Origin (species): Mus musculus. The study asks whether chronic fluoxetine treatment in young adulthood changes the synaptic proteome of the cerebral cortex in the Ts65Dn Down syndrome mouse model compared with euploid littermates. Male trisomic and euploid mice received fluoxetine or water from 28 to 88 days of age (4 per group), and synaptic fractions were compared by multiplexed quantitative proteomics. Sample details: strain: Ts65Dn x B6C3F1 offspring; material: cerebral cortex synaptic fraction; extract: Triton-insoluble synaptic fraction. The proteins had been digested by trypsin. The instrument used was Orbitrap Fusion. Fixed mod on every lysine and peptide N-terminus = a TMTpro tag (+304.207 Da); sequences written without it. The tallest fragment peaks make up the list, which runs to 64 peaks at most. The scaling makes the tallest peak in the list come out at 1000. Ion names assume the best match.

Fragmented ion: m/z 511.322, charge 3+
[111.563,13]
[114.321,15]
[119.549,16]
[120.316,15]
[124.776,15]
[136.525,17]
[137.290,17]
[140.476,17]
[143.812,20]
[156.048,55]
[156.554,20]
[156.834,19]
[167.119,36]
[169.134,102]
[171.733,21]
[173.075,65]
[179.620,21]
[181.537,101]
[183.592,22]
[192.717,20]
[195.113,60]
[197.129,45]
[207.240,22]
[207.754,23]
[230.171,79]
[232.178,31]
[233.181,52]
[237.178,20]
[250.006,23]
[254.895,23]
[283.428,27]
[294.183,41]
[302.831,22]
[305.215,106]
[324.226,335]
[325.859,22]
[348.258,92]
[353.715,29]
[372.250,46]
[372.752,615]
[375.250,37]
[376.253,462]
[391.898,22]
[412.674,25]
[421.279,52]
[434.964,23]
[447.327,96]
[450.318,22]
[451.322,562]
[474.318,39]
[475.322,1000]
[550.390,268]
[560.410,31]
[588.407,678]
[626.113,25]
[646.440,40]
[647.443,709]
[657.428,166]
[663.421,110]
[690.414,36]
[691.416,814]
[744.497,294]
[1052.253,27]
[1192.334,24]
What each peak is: 451.322 is y1 +K; 550.390 is y2 +V; 647.443 is y3 +P; 324.226 is y3++; 744.497 is y4 +P; 372.752 is y4++; 421.279 is y5++ +P; 376.253 is b1 +A; 475.322 is b2 +V; 588.407 is b3 +L; 691.416 is b4 +C; 348.258 is a1; 447.327 is a2; 560.410 is a3; 663.421 is a4; 167.119 is internal-PP-CO; 169.134 is internal-PV-CO; 195.113 is internal-PP; 197.129 is internal-PV; 294.183 is internal-PPV; 305.215 is whole tag
Call: AVLCPPPVK
Certainty: 0.99
Share of listed intensity explained: 82%